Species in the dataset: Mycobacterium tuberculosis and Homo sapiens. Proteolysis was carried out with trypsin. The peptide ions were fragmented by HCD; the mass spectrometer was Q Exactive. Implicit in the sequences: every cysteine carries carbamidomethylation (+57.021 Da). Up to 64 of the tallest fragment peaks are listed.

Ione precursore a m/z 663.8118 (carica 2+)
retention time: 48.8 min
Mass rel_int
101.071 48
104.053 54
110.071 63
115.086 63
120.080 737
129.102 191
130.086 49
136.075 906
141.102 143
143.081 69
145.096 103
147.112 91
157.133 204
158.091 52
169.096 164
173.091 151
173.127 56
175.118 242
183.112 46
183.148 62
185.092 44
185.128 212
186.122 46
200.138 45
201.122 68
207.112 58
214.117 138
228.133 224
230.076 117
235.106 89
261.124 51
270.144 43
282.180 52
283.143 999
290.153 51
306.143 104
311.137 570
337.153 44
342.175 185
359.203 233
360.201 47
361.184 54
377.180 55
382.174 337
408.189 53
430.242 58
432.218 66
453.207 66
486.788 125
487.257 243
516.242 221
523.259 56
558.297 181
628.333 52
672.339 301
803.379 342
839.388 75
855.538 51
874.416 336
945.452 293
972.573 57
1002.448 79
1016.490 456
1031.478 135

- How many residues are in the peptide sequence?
  13 residues in total.

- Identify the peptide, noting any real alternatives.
  FYAAAMNAGAPSR (99%)

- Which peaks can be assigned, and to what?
  y1 at 175.118 | y3 at 359.203 | y4 at 430.242 | y5 at 487.257 | y6 at 558.297 | y7 at 672.339 | y8 at 803.379 | y9 at 874.416 | y10 at 945.452 | y11 at 1016.490 | b2 at 311.137 | b3 at 382.174 | b4 at 453.207 | y1-NH3 at 158.091 | y3-NH3 at 342.175 | a2 at 283.143 | int AA-CO at 115.086 | int AP-CO at 141.102 | int AA at 143.081 | int AP at 169.096 | int PS at 185.092 | int YA-CO at 207.112 | int AAA at 214.117 | int YA at 235.106 | int YAA at 306.143 | int YAAA at 377.180 | imm. M at 104.053 | imm. F at 120.080 | imm. Y at 136.075

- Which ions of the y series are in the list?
  y1, y3, y4, y5, y6, y7, y8, y9, y10 and y11.

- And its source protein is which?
  Folate receptor gamma (FOLR3, P41439, Homo sapiens), residues 228 to 240.

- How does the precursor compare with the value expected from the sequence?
  The calculated m/z comes out at 663.8166, for an error of -7.2 ppm.

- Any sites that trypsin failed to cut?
  No, none.